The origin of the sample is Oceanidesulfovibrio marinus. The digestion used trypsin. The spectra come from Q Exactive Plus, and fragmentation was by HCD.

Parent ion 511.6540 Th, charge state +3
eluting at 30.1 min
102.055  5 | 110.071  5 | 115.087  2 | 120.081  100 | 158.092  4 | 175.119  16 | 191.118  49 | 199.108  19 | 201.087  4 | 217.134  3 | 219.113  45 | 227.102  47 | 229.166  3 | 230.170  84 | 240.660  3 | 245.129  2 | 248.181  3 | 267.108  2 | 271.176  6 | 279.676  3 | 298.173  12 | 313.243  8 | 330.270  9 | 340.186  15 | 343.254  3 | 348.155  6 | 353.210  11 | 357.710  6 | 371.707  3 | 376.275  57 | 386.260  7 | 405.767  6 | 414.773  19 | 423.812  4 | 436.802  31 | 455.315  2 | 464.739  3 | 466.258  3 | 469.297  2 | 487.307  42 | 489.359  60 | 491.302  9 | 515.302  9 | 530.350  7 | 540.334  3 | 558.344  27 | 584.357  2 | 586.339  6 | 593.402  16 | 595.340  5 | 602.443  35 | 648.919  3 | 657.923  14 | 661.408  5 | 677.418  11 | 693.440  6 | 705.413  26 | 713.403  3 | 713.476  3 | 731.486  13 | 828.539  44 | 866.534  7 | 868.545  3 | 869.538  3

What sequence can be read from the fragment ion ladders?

The precursor is at m/z 511.6540, its charge is 3+, and its neutral mass is 1531.940 Da.

y ions read from the C-terminal end; the starting point is water plus a proton (19.018):
y1 376.275: +357.257 = K(+229.16)
y2 489.359: +113.084 = L/I
y3 602.443: +113.084 = L/I
y4 731.486: +129.043 = E
y5 828.539: +97.053 = P
From the last y ion up to MH+: 704.41 = an unread stretch

b series | from N-terminus | start H+ (1.007):
b2 219.113: +218.106 = perhaps A + F (order unknown)
b3 348.155: +129.042 = E
b4 705.413: +357.258 = K(+229.16)

Together the steps give <gap 218.106>EK(+229.16)PELLK(+229.16), with each open stretch written as its mass. L is written for L/I.

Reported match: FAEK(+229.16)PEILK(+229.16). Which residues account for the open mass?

Gap 218.106 -> FA (218.106)
The whole peptide comes to 1531.938 Da, against 1531.940 measured.

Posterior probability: 0.99
Assigned peaks: 376.28 is y1, 489.36 is y2, 602.44 is y3, 731.49 is y4, 828.54 is y5, 414.77 is y5(2+), 593.40 is y6(2+), 657.92 is y7(2+), 693.44 is y8(2+), 219.11 is b2, 348.16 is b3, 705.41 is b4, 353.21 is b4(2+), 466.26 is b6(2+), 713.48 is y4-H2O, 405.77 is y5-H2O(2+), 648.92 is y7-H2O(2+), 191.12 is a2, 677.42 is a4, 199.11 is internal-PE-CO, 201.09 is internal-AE, 227.10 is internal-PE, 340.19 is internal-PEI, 455.32 is internal-K(+229.16)P, 469.30 is internal-EK(+229.16)-H2O, 487.31 is internal-EK(+229.16), 540.33 is internal-AEK(+229.16)-H2O, 558.34 is internal-AEK(+229.16), 584.36 is internal-EK(+229.16)P, 713.40 is internal-EK(+229.16)PE, 102.06 is E immonium, 120.08 is F immonium, 230.17 is cleaved tag